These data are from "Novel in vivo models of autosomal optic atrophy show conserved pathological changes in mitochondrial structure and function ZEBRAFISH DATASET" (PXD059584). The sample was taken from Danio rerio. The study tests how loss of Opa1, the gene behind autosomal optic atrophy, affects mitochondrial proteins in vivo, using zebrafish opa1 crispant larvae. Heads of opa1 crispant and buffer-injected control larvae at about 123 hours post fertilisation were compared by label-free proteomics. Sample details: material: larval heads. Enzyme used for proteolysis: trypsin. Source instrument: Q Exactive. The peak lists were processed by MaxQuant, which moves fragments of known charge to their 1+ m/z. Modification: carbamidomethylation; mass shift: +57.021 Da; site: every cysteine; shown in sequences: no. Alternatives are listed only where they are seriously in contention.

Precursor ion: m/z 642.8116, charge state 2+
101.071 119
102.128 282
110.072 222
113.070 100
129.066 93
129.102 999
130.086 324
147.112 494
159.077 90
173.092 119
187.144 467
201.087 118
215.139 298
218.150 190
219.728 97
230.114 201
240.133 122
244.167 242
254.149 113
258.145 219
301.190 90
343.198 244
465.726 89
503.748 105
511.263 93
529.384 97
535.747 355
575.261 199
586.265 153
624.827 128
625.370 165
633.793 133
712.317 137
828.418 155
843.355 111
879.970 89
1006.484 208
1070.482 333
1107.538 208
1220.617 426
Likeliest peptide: LTGAVMHHGSM[+15.9949]K, 99%
Chemical formula: C53H89N17O16S2
Calculated monoisotopic mass: 1283.6115 Da
Explained intensity: 69%
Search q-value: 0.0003
Neutral mass: 1283.609 Da
Order not shown by the fragments: G3-A4, H8-M11
Peak labels:
m/z 101.071: int GA-CO
m/z 110.072: Imm-H
m/z 129.066: int GA
m/z 129.102: y1-H2O
m/z 130.086: y1-NH3
m/z 147.112: y1
m/z 159.077: int TG
m/z 187.144: a2
m/z 215.139: b2
m/z 230.114: int TGA
m/z 244.167: a3
m/z 254.149: b3-H2O
m/z 343.198: b4
m/z 503.748: y10-CH4SO^2
m/z 511.263: y5-CH4SO
m/z 535.747: y10^2
m/z 575.261: y5
m/z 586.265: y11^2
m/z 712.317: y6
m/z 843.355: y7
m/z 1006.484: y10-CH4SO
m/z 1070.482: y10
m/z 1107.538: y11-CH4SO